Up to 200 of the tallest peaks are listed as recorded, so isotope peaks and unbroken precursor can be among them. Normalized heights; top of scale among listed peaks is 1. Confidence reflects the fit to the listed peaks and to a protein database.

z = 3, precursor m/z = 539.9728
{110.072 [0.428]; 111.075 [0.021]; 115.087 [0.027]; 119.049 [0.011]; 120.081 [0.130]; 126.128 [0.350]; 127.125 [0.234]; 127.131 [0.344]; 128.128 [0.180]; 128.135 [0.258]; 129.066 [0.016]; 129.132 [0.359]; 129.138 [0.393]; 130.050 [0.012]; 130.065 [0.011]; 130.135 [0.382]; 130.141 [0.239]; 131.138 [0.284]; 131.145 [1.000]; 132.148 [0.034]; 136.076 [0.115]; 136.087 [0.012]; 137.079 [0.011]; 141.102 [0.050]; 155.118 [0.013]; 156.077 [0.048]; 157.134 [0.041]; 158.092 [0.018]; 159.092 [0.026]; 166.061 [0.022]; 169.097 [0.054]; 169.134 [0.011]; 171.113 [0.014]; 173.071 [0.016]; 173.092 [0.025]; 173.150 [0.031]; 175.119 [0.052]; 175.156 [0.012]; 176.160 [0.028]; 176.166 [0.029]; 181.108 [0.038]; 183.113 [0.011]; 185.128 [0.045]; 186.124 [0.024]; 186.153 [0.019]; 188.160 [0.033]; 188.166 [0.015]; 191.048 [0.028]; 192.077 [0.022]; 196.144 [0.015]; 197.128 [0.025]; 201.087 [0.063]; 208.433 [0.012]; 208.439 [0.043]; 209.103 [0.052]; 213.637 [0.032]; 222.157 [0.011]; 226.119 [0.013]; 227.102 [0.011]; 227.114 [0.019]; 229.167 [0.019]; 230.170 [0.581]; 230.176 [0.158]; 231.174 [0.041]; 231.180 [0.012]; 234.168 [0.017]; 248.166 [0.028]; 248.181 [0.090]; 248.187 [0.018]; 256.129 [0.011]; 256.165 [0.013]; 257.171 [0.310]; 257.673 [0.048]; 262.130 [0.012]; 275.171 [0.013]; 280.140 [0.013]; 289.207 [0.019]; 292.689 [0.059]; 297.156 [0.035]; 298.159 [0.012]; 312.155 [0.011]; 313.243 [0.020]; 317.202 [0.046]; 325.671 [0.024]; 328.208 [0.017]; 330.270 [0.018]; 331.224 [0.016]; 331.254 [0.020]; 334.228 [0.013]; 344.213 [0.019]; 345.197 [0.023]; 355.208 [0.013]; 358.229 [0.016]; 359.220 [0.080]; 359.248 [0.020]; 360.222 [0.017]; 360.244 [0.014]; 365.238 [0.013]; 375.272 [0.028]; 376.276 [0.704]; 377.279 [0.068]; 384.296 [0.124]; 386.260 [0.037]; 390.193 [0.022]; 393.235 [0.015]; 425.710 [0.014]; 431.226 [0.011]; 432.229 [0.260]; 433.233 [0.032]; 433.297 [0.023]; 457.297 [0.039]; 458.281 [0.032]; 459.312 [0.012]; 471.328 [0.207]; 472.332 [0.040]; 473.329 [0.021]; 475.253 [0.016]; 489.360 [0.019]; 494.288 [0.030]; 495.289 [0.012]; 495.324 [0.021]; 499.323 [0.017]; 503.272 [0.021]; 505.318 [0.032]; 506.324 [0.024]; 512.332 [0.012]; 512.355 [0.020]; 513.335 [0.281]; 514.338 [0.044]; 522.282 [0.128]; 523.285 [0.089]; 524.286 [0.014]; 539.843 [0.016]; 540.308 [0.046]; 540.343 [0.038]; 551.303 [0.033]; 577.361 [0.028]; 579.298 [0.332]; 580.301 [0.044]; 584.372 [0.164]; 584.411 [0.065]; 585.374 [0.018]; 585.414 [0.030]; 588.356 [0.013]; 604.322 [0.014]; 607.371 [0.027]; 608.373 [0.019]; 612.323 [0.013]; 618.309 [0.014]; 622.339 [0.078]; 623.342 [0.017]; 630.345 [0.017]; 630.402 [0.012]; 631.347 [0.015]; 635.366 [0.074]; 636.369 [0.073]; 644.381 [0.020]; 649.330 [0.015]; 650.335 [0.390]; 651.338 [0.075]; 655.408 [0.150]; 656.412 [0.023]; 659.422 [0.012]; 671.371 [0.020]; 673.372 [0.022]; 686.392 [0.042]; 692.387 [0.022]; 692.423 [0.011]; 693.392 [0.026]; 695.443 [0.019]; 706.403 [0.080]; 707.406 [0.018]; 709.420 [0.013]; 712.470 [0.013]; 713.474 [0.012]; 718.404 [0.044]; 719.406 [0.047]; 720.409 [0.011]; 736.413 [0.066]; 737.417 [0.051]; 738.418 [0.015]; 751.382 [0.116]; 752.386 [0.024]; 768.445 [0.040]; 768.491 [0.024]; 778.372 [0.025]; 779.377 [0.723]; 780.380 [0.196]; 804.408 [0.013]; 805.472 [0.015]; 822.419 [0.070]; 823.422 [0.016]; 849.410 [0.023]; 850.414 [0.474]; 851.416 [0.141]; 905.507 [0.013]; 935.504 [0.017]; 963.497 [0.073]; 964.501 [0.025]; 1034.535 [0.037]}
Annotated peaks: 110.07 [immonium H]; 111.08 [immonium H isotope]; 120.08 [immonium F]; 126.13 [reporter ion]; 127.13 [reporter ion]; 127.13 [reporter ion]; 128.13 [reporter ion]; 128.14 [reporter ion]; 129.13 [reporter ion]; 129.14 [reporter ion]; 130.14 [reporter ion]; 130.14 [reporter ion]; 131.14 [reporter ion]; 131.15 [reporter ion]; 132.15 [reporter ion isotope]; 157.13 [int(AL-CO)]; 173.09 [int(AE-CO)]; 181.11 [int(AH-CO)]; 185.13 [int(AL)]; 201.09 [int(AE)]; 209.10 [int(AH)]; 230.17 [whole tag]; 231.17 [whole tag isotope]; 256.17 [int(ALA)]; 257.17 [y2 2+]; 257.67 [y2 2+ isotope]; 280.14 [int(AAH)]; 289.21 [a1]; 292.69 [y3 2+]; 317.20 [b1]; 328.21 [y4 2+]; 359.25 [y1-NH3]; 376.28 [y1]; 377.28 [y1 isotope]; 432.23 [b2]; 433.23 [b2 isotope]; 495.32 [y2-H2O]; 513.34 [y2]; 514.34 [y2 isotope]; 551.30 [a3]; 579.30 [b3]; 580.30 [b3 isotope]; 584.37 [y3]; 585.37 [y3 isotope]; 622.34 [a4]; 623.34 [a4 isotope]; 650.34 [b4]; 651.34 [b4 isotope]; 655.41 [y4]; 656.41 [y4 isotope]; 751.38 [a5]; 752.39 [a5 isotope]; 768.49 [y5]; 779.38 [b5]; 780.38 [b5 isotope]; 822.42 [a6]; 823.42 [a6 isotope]; 850.41 [b6]; 851.42 [b6 isotope]; 935.50 [a7]; 963.50 [b7]; 964.50 [b7 isotope]; 1034.54 [b8]
Likeliest peptide: [TMT6plex]-SN[Deamidated]FAEALAAHK[TMT6plex]
Estimated probability: 0.99
Other possibilities: -
Elemental formula: C67[13C]8H118N16[15N]2O21
Share of listed intensity explained: 73%
Bonds covered: 10 of 10
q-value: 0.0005
Observed mass: 1616.897 Da
Order not shown by the fragments: none

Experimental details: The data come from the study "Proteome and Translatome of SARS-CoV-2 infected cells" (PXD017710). Organism of origin: Homo sapiens. Human cells were infected with SARS-CoV-2 and their proteome and translatome were profiled at 2, 6, 10 and 24 hours after infection. Samples were multiplexed with TMT labelling, with a bridge channel of control sample, and the pooled multiplex was fractionated by high-pH reversed-phase chromatography. Enzyme used for proteolysis: trypsin. Instrument used: Q Exactive HF. Fragmentation used: HCD.